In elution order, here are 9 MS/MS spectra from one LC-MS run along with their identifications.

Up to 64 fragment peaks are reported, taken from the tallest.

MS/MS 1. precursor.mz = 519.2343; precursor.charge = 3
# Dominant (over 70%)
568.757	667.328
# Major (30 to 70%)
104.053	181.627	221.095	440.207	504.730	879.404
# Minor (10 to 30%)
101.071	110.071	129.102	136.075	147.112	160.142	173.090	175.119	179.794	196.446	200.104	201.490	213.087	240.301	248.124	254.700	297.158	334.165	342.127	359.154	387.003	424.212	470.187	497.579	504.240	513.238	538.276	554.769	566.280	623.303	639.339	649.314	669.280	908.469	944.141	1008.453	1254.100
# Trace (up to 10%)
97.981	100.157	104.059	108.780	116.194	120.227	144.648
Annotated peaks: imm Q at 101.07, imm M at 104.05, imm H at 110.07, int. AT at 173.09, int. QA at 200.10, int. PD at 213.09, y2 at 221.10, b4²⁺ at 248.12, b6²⁺ at 334.17, int. PDE at 342.13, b8²⁺ at 440.21, int. PDEQ at 470.19, b9²⁺ at 504.73, precursor-H2O³⁺ at 513.24, b5 at 566.28, b10²⁺ at 568.76, b6-H2O at 649.31, b6 at 667.33, int. PDEQAQ at 669.28, b8 at 879.40, b9 at 1008.45
First choice: RHNSATPDEQAQMA
Probability correct: 99%
Lower-ranked matches: none found
PTMs: none

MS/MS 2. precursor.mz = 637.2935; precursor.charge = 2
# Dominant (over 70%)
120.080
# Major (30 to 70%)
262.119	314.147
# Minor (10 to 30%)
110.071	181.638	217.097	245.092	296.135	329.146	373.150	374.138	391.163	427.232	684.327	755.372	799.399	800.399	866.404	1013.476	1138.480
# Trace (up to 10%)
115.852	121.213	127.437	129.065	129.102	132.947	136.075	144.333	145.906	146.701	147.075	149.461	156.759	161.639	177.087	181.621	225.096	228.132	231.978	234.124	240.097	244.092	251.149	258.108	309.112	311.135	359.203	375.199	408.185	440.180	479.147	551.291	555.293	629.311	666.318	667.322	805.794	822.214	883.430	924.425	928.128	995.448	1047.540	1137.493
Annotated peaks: imm H at 110.07, imm F at 120.08, y2 at 177.09, a2 at 234.12, int. EQ-H2O at 240.10, int. NE at 244.09, b2-NH3 at 245.09, int. IH at 251.15, int. EQ at 258.11, b2 at 262.12, y3-H2O at 296.14, int. EQA-H2O at 311.14, y3 at 314.15, int. EQA at 329.15, b3-H2O at 373.15, b3-NH3 at 374.14, b3 at 391.16, y4 at 427.23, y5 at 555.29, y6-H2O at 666.32, y6 at 684.33, y7 at 755.37, y8-NH3 at 866.40, y8 at 883.43, y9-NH3 at 995.45
First choice: FNEQAEQIHSA
Probability correct: 99%
Lower-ranked matches: none found
PTMs: none

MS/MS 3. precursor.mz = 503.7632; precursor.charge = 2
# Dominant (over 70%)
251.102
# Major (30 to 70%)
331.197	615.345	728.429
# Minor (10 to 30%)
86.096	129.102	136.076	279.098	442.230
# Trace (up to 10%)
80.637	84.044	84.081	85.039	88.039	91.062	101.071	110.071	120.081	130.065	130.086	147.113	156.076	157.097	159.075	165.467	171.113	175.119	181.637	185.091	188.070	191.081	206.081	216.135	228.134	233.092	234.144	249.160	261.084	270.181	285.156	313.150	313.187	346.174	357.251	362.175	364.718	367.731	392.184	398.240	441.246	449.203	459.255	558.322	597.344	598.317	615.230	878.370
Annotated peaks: imm Q-NH3 at 84.04, imm K-NH3 at 84.08, imm L/I at 86.10, a1 at 88.04, imm Q at 101.07, y1-H2O at 129.10, y1-NH3 at 130.09, imm Y at 136.08, y1 at 147.11, int. GV at 157.10, int. IG at 171.11, int. PS at 185.09, y2-H2O at 216.14, int. VQ at 228.13, y2 at 234.14, a2 at 251.10, b2-H2O at 261.08, int. IGV at 270.18, b2 at 279.10, int. GVQ at 285.16, int. QPS at 313.15, y3-H2O at 313.19, y3 at 331.20, y7²⁺ at 364.72, b3 at 392.18, int. IGVQ at 398.24, y4-H2O at 441.25, y4-NH3 at 442.23, b4 at 449.20, y4 at 459.26, y5 at 558.32, y6-NH3 at 598.32, y6 at 615.35, y7 at 728.43
First choice: DYIGVQPSK
Probability correct: 99%
Lower-ranked matches: none found
PTMs: none

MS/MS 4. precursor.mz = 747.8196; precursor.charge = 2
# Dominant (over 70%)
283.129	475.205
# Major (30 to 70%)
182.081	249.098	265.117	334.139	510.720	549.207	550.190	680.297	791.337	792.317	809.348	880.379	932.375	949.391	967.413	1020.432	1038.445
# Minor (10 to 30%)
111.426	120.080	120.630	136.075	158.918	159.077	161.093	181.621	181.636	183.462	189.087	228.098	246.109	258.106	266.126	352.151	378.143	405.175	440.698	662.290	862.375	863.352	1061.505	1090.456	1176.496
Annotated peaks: imm Y at 136.08, int. AS at 159.08, int. ST-CO at 161.09, y1 at 182.08, int. ST at 189.09, int. SAS-H2O at 228.10, int. SAS at 246.11, b2-NH3 at 249.10, y2-H2O at 265.12, b2 at 266.13, y2 at 283.13, y3-H2O at 352.15, b3-NH3 at 378.14, b7²⁺ at 405.18, b8²⁺ at 440.70, b9-H2O²⁺ at 475.21, b10-H2O²⁺ at 510.72, b5-H2O at 549.21, b5-NH3 at 550.19, b6-H2O at 662.29, b6 at 680.30, b7-H2O at 791.34, b7-NH3 at 792.32, b7 at 809.35, b8-H2O at 862.38, b8-NH3 at 863.35, b8 at 880.38, b9-H2O at 949.39, b9 at 967.41, b10-H2O at 1020.43, b10 at 1038.45
First choice: QHEGDLEASASSTY
Probability correct: 99%
Lower-ranked matches: none found
PTMs: none

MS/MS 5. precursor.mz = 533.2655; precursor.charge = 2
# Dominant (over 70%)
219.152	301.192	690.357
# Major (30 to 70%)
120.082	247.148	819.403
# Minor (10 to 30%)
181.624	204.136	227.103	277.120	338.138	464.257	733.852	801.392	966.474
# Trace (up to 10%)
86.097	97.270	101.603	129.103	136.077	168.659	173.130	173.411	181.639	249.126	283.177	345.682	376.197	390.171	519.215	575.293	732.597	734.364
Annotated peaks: imm F at 120.08, y1-H2O at 129.10, imm Y at 136.08, y2 at 204.14, a2 at 219.15, b2 at 247.15, int. FE-CO at 249.13, int. FE at 277.12, y3 at 301.19, y6²⁺ at 345.68, b3 at 376.20, int. PEY at 390.17, y4 at 464.26, int. EPEY at 519.22, y5-H2O at 575.29, y6 at 690.36, y7-H2O at 801.39, y7 at 819.40, y8 at 966.47
First choice: VFEPEYPGK
Probability correct: 99%
Lower-ranked matches: none found
PTMs: none

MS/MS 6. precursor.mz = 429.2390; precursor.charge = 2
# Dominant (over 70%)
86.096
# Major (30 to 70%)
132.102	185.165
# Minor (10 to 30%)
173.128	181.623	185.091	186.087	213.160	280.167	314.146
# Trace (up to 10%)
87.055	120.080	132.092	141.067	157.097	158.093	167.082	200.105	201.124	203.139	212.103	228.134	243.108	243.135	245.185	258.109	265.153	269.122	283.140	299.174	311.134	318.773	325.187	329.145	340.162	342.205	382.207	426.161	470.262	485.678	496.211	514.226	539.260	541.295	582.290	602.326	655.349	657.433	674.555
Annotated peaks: imm L/I at 86.10, imm N at 87.06, y1 at 132.10, int. AN-CO at 158.09, a2 at 185.17, int. AN at 186.09, int. AGA at 200.11, y2 at 203.14, b2 at 213.16, int. GAN at 243.11, int. IE at 243.14, int. EAG at 258.11, y3-H2O at 299.17, int. AGAN at 314.15, int. EAGA at 329.15, b3 at 342.21, b5 at 470.26, b6 at 541.30, b7 at 655.35
First choice: VIEAGANAL
Probability correct: 99%
Lower-ranked matches: none found
PTMs: none

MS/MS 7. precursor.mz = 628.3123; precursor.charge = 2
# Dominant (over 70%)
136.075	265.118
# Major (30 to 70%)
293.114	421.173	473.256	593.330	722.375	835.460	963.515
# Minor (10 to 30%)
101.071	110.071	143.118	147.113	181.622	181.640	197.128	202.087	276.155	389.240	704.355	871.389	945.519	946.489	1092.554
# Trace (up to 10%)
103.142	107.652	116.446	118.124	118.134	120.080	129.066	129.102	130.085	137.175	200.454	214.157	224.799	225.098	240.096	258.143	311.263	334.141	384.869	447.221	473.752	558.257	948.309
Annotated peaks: imm Q at 101.07, imm F at 120.08, y1-H2O at 129.10, y1-NH3 at 130.09, imm Y at 136.08, y1 at 147.11, y2-H2O at 258.14, a2 at 265.12, y2 at 276.16, b2 at 293.11, int. EGF at 334.14, y3 at 389.24, b3 at 421.17, int. IEGF at 447.22, y8-H2O²⁺ at 473.26, y8-NH3²⁺ at 473.75, y5 at 593.33, y6-H2O at 704.36, y6 at 722.38, y7 at 835.46, y8-NH3 at 946.49, y8 at 963.52, y9 at 1092.55
First choice: YEQIEGFLEK
Probability correct: 99%
Lower-ranked matches: none found
PTMs: none

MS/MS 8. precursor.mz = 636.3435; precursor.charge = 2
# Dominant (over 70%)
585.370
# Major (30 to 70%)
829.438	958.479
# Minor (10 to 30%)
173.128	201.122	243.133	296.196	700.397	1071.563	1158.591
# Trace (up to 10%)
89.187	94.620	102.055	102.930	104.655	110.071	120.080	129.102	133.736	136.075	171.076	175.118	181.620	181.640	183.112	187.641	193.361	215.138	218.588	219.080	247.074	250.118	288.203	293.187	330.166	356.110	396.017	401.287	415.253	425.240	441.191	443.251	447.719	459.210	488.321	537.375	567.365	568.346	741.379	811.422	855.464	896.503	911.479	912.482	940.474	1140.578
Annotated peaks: imm E at 102.06, a2 at 173.13, y1 at 175.12, b2-H2O at 183.11, b2 at 201.12, int. LE-CO at 215.14, int. LE at 243.13, y2 at 288.20, y5²⁺ at 293.19, b3-H2O at 296.20, int. SLE at 330.17, y3 at 401.29, a4 at 415.25, b4-H2O at 425.24, b4 at 443.25, int. SLEE at 459.21, y4 at 488.32, y5-H2O at 567.37, y5-NH3 at 568.35, y5 at 585.37, y6 at 700.40, y7-H2O at 811.42, y7 at 829.44, y8-H2O at 940.47, y8 at 958.48, y9 at 1071.56, y10-H2O at 1140.58, y10 at 1158.59
First choice: ISLEEDPSLLR
Probability correct: 99%
Lower-ranked matches: none found
PTMs: none

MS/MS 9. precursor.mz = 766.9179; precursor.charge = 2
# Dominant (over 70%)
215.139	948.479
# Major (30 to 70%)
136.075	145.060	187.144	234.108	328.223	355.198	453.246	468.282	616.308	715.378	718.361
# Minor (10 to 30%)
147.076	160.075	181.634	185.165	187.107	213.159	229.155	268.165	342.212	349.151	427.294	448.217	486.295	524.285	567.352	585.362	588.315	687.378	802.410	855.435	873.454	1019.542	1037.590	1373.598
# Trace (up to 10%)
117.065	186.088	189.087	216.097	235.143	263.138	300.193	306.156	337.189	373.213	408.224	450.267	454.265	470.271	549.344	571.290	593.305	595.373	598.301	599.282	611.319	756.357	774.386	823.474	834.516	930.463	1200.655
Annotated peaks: int. SG-CO at 117.07, imm Y at 136.08, int. SG at 145.06, y2 at 147.08, int. LV-CO at 185.17, int. GQ at 186.09, int. VS at 187.11, a2 at 187.14, int. LV at 213.16, b2 at 215.14, y3-H2O at 216.10, y3 at 234.11, int. YV-CO at 235.14, int. YV at 263.14, int. PGL at 268.17, int. LVS at 300.19, b3 at 328.22, int. GQY at 349.15, int. VSAP at 355.20, b4 at 427.29, int. GQYV at 448.22, int. PGLGQ at 453.25, b6-H2O at 567.35, b6 at 585.36, int. PGLGQY at 616.31, b9-H2O at 834.52, y10-H2O at 930.46, y10 at 948.48, b11 at 1037.59, b12 at 1200.66
First choice: TLLVSAPGLGQYVSGA
Probability correct: 99%
Lower-ranked matches: none found
PTMs: none

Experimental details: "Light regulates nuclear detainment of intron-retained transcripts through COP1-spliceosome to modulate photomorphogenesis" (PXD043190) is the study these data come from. Source species: Arabidopsis thaliana. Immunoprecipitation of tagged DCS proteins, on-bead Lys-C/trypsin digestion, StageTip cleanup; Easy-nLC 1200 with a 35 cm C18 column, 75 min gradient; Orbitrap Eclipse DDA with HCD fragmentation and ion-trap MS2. Recorded for this sample: genotype: DCS2 overexpression (YFP tag); treatment: immunoprecipitation bait DCS2 (YFP tag). The digest was prepared with trypsin. Precursor fragmentation: HCD.